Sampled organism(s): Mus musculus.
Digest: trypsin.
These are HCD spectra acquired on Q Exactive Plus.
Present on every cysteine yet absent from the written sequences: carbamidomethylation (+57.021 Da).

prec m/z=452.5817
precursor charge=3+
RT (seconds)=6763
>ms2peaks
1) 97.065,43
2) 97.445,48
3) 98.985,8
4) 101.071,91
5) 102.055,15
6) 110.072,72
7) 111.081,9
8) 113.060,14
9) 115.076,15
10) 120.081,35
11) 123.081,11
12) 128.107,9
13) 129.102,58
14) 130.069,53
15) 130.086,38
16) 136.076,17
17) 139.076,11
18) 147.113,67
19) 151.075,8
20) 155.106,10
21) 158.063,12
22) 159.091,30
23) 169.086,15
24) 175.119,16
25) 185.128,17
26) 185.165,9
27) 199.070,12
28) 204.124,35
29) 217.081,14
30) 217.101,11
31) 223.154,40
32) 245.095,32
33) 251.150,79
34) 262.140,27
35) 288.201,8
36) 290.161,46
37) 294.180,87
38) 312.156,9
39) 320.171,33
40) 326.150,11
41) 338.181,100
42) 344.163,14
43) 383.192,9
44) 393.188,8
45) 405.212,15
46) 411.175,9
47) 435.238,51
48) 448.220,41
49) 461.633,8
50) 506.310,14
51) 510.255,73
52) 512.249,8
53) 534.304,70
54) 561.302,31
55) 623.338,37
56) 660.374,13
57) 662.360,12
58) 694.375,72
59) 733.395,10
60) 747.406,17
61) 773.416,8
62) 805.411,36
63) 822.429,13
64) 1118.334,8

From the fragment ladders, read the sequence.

For the precursor at m/z 452.5817 in charge state 3+, the neutral mass is 1354.723 Da.

y ions in order from the C-terminus, measured from water plus a proton (19.018):
y1 147.113: +128.095 = K
y2 294.180: +147.067 = F
y4 510.255: +216.075 = possibly D + T, or E + S
y5 623.338: +113.083 = L/I
y6 694.375: +71.037 = A
y7 822.429: +128.054 = Q
From the final y ion to the whole peptide (MH+): 533.30 = a gap of unknown composition

b-ion ladder, read starting at the N-terminus, from a single proton (1.007):
b2 251.150: +250.143 = possibly H + L/I
b3 338.181: +87.031 = S
b4 435.238: +97.057 = P
b5 534.304: +99.066 = V
b6 662.360: +128.056 = Q
b7 733.395: +71.035 = A

Combined: [250.143]SPVQAL[216.075]FK. These steps give only the mass of each gap. L stands for leucine or isoleucine, which have the same mass.

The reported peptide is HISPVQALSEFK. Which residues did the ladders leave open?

250.143 = HI (calculated 250.143)
216.075 = SE (calculated 216.075)
Peptide mass: 1354.725 Da (calculated).

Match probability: 99%
Annotated peaks: 147.113 y1 | 294.180 y2 | 510.255 y4 | 623.338 y5 | 694.375 y6 | 822.429 y7 | 251.150 b2 | 338.181 b3 | 435.238 b4 | 534.304 b5 | 662.360 b6 | 733.395 b7 | 129.102 y1-18 | 130.086 y1-17 | 405.212 y3-18 | 805.411 y7-17 | 320.171 b3-18 | 223.154 a2 | 506.310 a5 | 185.128 int. AL | 199.070 int. SE-18 | 217.081 int. SE | 101.071 imm. Q | 102.055 imm. E | 110.072 imm. H | 120.081 imm. F